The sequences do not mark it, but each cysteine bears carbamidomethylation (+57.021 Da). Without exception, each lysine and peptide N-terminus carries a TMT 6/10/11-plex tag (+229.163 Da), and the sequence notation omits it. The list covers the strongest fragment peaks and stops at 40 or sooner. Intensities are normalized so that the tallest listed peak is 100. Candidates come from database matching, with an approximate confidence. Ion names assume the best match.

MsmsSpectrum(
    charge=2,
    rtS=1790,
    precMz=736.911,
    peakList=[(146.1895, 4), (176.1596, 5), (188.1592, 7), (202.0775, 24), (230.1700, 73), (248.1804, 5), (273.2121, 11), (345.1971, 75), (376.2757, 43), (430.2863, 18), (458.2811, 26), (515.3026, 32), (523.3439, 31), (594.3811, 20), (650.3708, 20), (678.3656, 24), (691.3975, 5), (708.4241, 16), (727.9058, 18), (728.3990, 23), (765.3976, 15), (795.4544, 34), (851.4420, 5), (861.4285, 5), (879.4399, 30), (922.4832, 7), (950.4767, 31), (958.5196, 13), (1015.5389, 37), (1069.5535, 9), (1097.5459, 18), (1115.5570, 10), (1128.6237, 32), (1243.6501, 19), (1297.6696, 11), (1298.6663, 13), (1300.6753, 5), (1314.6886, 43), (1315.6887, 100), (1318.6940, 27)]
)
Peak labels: whole tag (230.1700) | b1 (345.1971) | y1 (376.2757) | a2 (430.2863) | b2 (458.2811) | b3 (515.3026) | y2 (523.3439) | y3 (594.3811) | a4 (650.3708) | b4 (678.3656) | y4-17 (691.3975) | y4 (708.4241) | precursor-18^2 (727.9058) | precursor-17^2 (728.3990) | b5 (765.3976) | y5 (795.4544) | a6 (851.4420) | b6-18 (861.4285) | b6 (879.4399) | a7 (922.4832) | b7 (950.4767) | y6 (958.5196) | y7 (1015.5389) | a8 (1069.5535) | b8 (1097.5459) | y8 (1128.6237)
Best match: DLGYSNAFK
Est. probability: 0.99
Formula: C62[13C]8H107N13[15N]2O19
Theoretical neutral mass: 1471.8077 Da
Share of listed intensity explained: 70%
Backbone bonds with an ion: 8 of 8
Precursor neutral mass: 1471.807 Da
Order taken from the database: none

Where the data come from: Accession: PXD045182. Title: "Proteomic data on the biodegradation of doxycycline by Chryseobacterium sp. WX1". The origin of the sample is Chryseobacterium sp. P567. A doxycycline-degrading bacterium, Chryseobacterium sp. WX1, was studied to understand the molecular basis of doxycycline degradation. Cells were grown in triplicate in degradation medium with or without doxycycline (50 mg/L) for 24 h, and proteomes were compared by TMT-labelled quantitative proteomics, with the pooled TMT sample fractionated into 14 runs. Sample details: strain: WX1; material: cells; time: 24 h; medium: doxycycline degradation medium. Enzyme used for proteolysis: trypsin. The spectra come from Orbitrap Exploris 480, and fragmentation was by HCD.